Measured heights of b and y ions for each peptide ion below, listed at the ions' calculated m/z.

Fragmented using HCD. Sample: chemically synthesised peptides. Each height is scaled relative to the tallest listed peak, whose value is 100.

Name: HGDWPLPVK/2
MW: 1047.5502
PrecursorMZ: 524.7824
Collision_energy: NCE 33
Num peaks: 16
147.113 100 y1
195.088 29 b2
246.181 24 y2
297.127 31 b5^2
310.115 21 b3
343.234 98 y3
353.669 18 b6^2
402.195 12 b7^2
496.194 21 b4
553.371 12 y5
706.331 75 b6
739.450 13 y6
803.383 5 b7
854.477 6 y7
902.452 14 b8
911.499 28 y8

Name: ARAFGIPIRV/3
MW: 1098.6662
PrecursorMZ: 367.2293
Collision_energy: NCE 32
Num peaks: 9
228.146 6 b2
242.666 32 y4^2
274.187 8 y2
299.183 3 b3
387.271 34 y3
446.251 5 b4
484.324 100 y4
503.272 99 b5
616.357 7 b6

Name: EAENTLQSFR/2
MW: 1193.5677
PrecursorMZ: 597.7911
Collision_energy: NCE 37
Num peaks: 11
175.119 81 y1
201.087 34 b2
322.187 27 y2
330.130 5 b3
409.219 95 y3
537.278 100 y4
650.362 92 y5
751.410 69 y6
865.453 88 y7
994.495 50 y8
1065.532 9 y9

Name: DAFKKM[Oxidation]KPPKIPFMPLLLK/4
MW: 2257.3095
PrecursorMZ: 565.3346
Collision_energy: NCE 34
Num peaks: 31
147.113 41 y1
187.071 13 b2
260.197 20 y2
292.213 30 y5^2
334.140 4 b3
373.281 17 y3
396.558 4 b10^3
433.234 10 b7^2
434.253 9 b11^3
466.604 8 b12^3
479.793 38 y8^2
481.760 3 b8^2
486.365 10 y4
515.627 13 b13^3
559.307 18 b14^3
583.418 100 y5
590.330 7 b5
591.658 6 b15^3
594.334 11 b10^2
629.353 3 b16^3
650.876 24 b11^2
691.422 7 y17^3
697.436 13 y12^2
699.402 9 b12^2
714.458 20 y6
772.937 20 b13^2
838.457 12 b14^2
861.527 11 y7
865.460 5 b7
943.525 6 b16^2
958.579 22 y8

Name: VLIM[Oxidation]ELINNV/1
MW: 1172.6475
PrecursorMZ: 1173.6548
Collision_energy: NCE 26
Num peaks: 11
326.244 5 b3
473.279 11 b4
572.340 5 y5
602.322 51 b5
701.383 5 y6
715.406 100 b6
828.490 58 b7
848.418 7 y7
942.533 16 b8
961.502 5 y8
1056.576 19 b9

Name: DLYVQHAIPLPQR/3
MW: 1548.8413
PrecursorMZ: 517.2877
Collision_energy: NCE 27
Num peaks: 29
175.119 3 y1
200.619 4 y3^2
229.118 22 b2
303.178 1 y2
305.687 17 y5^2
362.229 1 y6^2
378.687 3 b6^2
392.182 6 b3
400.230 34 y3
414.206 7 b7^2
466.277 13 y8^2
470.748 1 b8^2
491.250 1 b4
513.314 4 y4
519.274 2 b9^2
530.307 7 y9^2
575.816 2 b10^2
579.841 18 y10^2
610.367 99 y5
661.372 100 y11^2
688.372 1 b12^2
717.914 1 y12^2
723.451 8 y6
756.367 3 b6
794.488 8 y7
827.405 19 b7
931.547 5 y8
940.489 8 b8
1059.606 1 y9

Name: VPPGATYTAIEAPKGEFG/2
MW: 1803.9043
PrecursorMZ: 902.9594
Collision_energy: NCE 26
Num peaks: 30
197.128 19 b2
223.108 2 y2
294.181 1 b3
351.203 1 b4
422.240 3 b5
523.287 2 b6
537.267 1 y5
560.288 1 y11^2
634.320 16 y6
686.351 3 b7
705.357 8 y7
787.398 2 b8
791.909 3 b16^2
804.899 12 y16^2
834.399 5 y8
853.425 100 y17^2
858.436 3 b9
865.443 1 b17^2
947.483 4 y9
971.520 3 b10
1018.520 3 y10
1100.562 3 b11
1119.568 4 y11
1171.599 4 b12
1282.631 3 y12
1383.679 4 y13
1454.716 1 y14
1511.738 2 y15
1608.790 23 y16
1705.843 1 y17

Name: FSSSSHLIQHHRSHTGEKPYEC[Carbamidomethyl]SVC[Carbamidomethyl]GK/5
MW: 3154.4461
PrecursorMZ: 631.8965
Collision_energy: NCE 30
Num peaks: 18
147.113 3 y1
204.134 5 y2
235.108 11 b2
364.165 7 y3
463.233 1 y4
550.231 14 y9^2
614.278 5 y10^2
632.289 100 y16^3
677.976 4 y17^3
710.296 9 y6
723.662 4 y18^3
746.347 2 b7
766.348 5 y19^3
804.043 12 y20^3
839.339 7 y7
841.737 5 y21^3
1002.402 3 y8
1099.455 9 y9

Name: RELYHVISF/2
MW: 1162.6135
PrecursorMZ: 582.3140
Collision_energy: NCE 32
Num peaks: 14
166.086 5 y1
253.118 10 y2
350.182 100 b5^2
366.202 1 y3
399.235 1 b3
399.716 40 b6^2
456.259 9 b7^2
499.775 7 b8^2
562.298 20 b4
602.330 1 y5
699.357 40 b5
798.426 17 b6
911.510 3 b7
998.542 1 b8